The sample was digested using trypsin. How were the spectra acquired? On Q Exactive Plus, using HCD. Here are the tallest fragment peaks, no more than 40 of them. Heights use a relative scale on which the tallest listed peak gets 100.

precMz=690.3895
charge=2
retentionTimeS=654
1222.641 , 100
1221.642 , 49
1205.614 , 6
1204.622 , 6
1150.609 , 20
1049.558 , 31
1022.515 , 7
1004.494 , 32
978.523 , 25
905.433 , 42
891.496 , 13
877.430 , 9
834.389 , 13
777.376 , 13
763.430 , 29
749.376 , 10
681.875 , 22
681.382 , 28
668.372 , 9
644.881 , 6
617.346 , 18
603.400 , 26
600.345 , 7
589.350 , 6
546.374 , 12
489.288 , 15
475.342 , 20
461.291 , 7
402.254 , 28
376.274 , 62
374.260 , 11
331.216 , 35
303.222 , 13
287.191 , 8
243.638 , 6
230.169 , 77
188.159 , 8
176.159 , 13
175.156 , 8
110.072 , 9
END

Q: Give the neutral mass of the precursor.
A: M = (m/z − 1.00728) × 2 = 1378.764 Da.

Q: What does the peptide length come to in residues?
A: Residue count: 9.

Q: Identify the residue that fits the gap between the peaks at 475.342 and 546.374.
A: That is a gap of 71.032, so it matches alanine (A) (residue mass 71.037).

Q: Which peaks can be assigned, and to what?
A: 230.169 = intact tag, 303.222 = a1, 331.216 = b1, 374.260 = a2, 376.274 = y1, 402.254 = b2, 461.291 = a3, 475.342 = y2, 489.288 = b3, 546.374 = y3, 589.350 = a4, 603.400 = y4, 617.346 = b4, 681.382 = precursor-H2O++, 681.875 = precursor-NH3++, 749.376 = a5, 763.430 = y5, 777.376 = b5, 834.389 = b6, 891.496 = y6, 905.433 = b7, 978.523 = y7, 1004.494 = b8, 1049.558 = y8

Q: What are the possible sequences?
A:
1) (tmt)-TASQC(cam)GAVK(tmt) | 99%

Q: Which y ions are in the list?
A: y1, y2, y3, y4, y5, y6, y7 and y8.

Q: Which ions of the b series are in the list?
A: b1, b2, b3, b4, b5, b6, b7 and b8.

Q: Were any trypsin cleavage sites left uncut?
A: No, none.